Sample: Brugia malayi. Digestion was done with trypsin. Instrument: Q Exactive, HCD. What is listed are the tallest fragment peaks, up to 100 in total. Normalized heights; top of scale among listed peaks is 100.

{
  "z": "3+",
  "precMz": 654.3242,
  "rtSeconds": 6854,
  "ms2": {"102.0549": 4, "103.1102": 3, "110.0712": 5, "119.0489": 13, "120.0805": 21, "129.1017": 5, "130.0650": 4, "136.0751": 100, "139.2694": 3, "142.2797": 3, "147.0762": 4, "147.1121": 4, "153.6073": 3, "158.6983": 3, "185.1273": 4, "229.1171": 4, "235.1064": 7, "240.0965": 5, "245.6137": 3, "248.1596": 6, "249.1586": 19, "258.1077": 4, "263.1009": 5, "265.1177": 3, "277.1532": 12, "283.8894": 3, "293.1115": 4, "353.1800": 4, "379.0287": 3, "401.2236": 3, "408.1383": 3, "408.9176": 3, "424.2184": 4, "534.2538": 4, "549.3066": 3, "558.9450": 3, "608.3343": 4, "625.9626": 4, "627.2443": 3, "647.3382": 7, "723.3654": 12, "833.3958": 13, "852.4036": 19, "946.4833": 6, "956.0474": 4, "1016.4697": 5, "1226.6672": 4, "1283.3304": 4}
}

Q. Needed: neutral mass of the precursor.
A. 1959.951 Da, the result of (m/z minus 1.00728) times 3.

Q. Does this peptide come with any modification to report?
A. None.

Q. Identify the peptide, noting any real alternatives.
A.
#1 YLEQIADLYEDFNVTK | 99%

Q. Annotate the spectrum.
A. [(147.1121, "y1"), (248.1596, "y2"), (608.3343, "y5"), (723.3654, "y6"), (852.4036, "y7"), (277.1532, "b2"), (534.2538, "b4"), (647.3382, "b5"), (833.3958, "b7"), (946.4833, "b8"), (129.1017, "y1-H2O"), (353.1800, "y6-H2O^2"), (249.1586, "a2"), (185.1273, "int IA"), (229.1171, "int DL"), (235.1064, "int DF-CO"), (240.0965, "int EQ-H2O"), (258.1077, "int EQ"), (263.1009, "int DF"), (265.1177, "int YE-CO"), (293.1115, "int YE"), (408.1383, "int YED"), (102.0549, "immonium E"), (120.0805, "immonium F"), (136.0751, "immonium Y")]

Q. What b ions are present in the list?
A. b2, b4, b5, b7 and b8.

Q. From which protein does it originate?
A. ATPase ASNA1 homolog (Bm1_42140, A8Q3T2), residues 291 to 306 (not unique: other genes encoding it, 2).

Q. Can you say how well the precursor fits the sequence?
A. Taking 654.3228 as the calculated m/z, the error equals +2.1 ppm.

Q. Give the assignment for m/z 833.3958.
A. What appears at m/z 833.3958 is b7, namely the first 7 residues (YLEQIAD), charge 1+.